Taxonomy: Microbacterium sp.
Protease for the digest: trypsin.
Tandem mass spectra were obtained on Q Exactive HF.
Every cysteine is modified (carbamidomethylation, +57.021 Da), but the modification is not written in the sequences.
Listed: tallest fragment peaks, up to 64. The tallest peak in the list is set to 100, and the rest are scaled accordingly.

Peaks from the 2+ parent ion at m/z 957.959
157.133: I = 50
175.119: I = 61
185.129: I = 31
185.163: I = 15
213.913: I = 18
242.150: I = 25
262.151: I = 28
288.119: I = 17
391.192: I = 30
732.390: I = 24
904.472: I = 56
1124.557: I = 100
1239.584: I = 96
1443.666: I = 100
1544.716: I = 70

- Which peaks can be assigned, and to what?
  157.133 a2, 175.119 y1, 185.129 b2, 242.150 b3, 262.151 y2, 288.119 int(GET), 391.192 y3, 732.390 y6, 904.472 y8, 1124.557 y10, 1239.584 y11, 1443.666 y13, 1544.716 y14

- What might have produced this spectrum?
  {"ALGETGFDGYTALEVESR": 0.99}